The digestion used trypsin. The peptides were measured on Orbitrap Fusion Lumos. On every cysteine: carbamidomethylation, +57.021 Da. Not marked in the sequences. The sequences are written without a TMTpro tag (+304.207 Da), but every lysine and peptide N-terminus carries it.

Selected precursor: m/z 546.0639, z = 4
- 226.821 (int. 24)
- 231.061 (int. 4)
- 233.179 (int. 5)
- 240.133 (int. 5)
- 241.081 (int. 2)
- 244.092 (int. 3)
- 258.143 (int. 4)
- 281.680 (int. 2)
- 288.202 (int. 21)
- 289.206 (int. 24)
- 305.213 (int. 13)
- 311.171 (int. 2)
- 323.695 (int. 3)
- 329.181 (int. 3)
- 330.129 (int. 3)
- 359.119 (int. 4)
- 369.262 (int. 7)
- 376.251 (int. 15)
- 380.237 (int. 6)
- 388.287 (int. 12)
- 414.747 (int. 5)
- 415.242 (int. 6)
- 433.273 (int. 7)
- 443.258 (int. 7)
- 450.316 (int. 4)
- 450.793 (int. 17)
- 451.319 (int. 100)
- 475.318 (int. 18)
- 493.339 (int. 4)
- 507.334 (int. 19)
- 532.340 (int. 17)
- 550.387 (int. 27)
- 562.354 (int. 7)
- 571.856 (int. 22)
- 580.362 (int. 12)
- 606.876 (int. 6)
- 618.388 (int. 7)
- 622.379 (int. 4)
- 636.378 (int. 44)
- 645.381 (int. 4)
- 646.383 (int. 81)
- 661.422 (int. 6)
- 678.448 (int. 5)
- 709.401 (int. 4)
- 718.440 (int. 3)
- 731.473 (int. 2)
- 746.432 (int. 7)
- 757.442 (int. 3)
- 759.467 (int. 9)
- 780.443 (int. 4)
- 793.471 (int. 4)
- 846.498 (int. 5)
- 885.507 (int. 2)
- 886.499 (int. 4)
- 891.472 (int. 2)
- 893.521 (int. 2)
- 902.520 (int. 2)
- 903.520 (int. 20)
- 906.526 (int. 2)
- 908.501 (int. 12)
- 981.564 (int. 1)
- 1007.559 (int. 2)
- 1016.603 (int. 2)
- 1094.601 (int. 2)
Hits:
1. AVGNISGIASVDDQVK	confident, 99%
Monoisotopic mass: 2180.2298 Da; Mass error: -1.5 ppm; Bond coverage: 15 of 15; Order taken from the database: none
Explained peaks:
| m/z | ion |
|---|---|
| 231.061 | DD internal |
| 240.133 | ISG-H2O internal |
| 244.092 | DQ internal |
| 258.143 | ISG internal |
| 305.213 | tag ion |
| 329.181 | SGIA internal |
| 330.129 | VDD internal |
| 359.119 | DDQ internal |
| 376.251 | b(1) |
| 451.319 | y(1) |
| 475.318 | b(2) |
| 532.340 | b(3) |
| 550.387 | y(2) |
| 618.388 | a(4) |
| 646.383 | b(4) |
| 661.422 | y(3)-NH3 |
| 678.448 | y(3) |
| 731.473 | a(5) |
| 759.467 | b(5) |
| 793.471 | y(4) |
| 846.498 | b(6) |
| 885.507 | b(7)-H2O |
| 886.499 | b(7)-NH3 |
| 891.472 | y(5)-NH3 |
| 903.520 | b(7) |
| 908.501 | y(5) |
| 1007.559 | y(6) |
| 1016.603 | b(8) |
| 1094.601 | y(7) |